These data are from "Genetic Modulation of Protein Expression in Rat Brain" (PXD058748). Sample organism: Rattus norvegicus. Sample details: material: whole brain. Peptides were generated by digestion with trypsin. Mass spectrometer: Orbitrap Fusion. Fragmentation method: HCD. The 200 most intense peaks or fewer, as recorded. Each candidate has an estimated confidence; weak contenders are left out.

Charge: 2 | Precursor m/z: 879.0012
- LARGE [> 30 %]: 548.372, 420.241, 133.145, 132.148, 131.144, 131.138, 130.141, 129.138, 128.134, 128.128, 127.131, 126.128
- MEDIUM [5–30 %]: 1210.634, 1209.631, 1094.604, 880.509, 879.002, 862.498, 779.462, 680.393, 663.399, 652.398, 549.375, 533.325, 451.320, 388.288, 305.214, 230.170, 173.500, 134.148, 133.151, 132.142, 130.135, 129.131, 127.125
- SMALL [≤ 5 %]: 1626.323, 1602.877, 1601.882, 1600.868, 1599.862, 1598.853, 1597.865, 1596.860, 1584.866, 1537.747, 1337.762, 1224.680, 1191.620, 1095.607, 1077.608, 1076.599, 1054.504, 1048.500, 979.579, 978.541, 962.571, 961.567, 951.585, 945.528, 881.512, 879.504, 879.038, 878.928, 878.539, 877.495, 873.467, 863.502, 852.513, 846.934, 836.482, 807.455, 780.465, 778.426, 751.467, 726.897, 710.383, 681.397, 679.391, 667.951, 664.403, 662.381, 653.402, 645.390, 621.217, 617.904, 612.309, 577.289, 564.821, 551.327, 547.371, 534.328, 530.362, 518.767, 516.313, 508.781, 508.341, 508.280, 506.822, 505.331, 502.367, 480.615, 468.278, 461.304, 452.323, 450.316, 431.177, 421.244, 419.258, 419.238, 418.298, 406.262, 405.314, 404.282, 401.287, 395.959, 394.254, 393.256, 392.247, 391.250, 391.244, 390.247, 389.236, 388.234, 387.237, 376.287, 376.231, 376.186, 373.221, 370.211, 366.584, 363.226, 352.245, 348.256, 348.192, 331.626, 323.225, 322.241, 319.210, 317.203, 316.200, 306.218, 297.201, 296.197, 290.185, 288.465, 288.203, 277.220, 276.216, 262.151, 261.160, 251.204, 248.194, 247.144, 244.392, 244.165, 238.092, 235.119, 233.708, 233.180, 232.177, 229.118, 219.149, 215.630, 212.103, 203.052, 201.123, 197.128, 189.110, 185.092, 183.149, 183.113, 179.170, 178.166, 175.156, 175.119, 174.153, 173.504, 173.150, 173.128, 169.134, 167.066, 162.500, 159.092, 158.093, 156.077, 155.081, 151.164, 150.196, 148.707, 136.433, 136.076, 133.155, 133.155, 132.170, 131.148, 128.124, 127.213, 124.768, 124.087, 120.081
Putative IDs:
1) [TMTpro]-DLFVTVDDPK[TMTpro] (prob. 99%)
Mods: a TMTpro tag on the N-terminus and a TMTpro tag on K10 | Molecular formula: C68[13C]14H131N13[15N]4O24 | Calculated monoisotopic mass: 1755.9904 Da | Error: -1.5 ppm | Share of listed intensity explained: 85% | Backbone bonds with an ion: 8 of 9 | Protein: Sorting nexin-30 (Snx30, A0A0G2JUF2) | Residues: 90-99 | Species: Rattus norvegicus | Observed mass: 1755.988 Da | Residues whose order the peaks leave open: T5-V6
Annotated peaks: y2 548.372, reporter ion 129.138, reporter ion 132.148, reporter ion 130.141, reporter ion 131.138, reporter ion 126.128, reporter ion 128.134, reporter ion 128.128, reporter ion 127.131, b1 420.241, reporter ion 131.144, reporter ion 133.145, b3 680.393, reporter ion 133.151, reporter ion 129.131, reporter ion 127.125, reporter ion 130.135, reporter ion 132.142, reporter ion 134.148, b2 533.325, b4 779.462, b8 1209.631, y1 451.320, intact tag 305.214, prec++ 879.002, y2 isotope 549.375, y3 663.399, a3 652.398, b5-H2O 862.498, b7 1094.604, b8 isotope 1210.634, y4 778.426, prec++ isotope 879.504, y6 978.541, a2 505.331, b3 isotope 681.397, b6-H2O 961.567, a4 751.467, b4 isotope 780.465, b6 979.579, a1 392.247, b7 isotope 1095.607, y1 isotope 452.323, b1 isotope 421.244, y7 1077.608, y2-H2O 530.362, y8 1224.680, b5-H2O isotope 863.502, b2 isotope 534.328, VT internal 201.123, imm F 120.081, TVDD internal 431.177, VT-CO internal 173.128, FVT internal 348.192, a6 951.585, b8-H2O 1191.620, b3-H2O 662.381, intact tag isotope 306.218, y3-H2O 645.390, b6-H2O isotope 962.571, y3 isotope 664.403, FV-CO internal 219.149, a3 isotope 653.402, reporter ion 133.155, y9 1337.762, LF internal 261.160, reporter ion 131.148, b7-H2O 1076.599, VT-H2O internal 183.113, reporter ion 133.155, reporter ion 128.124, FV internal 247.144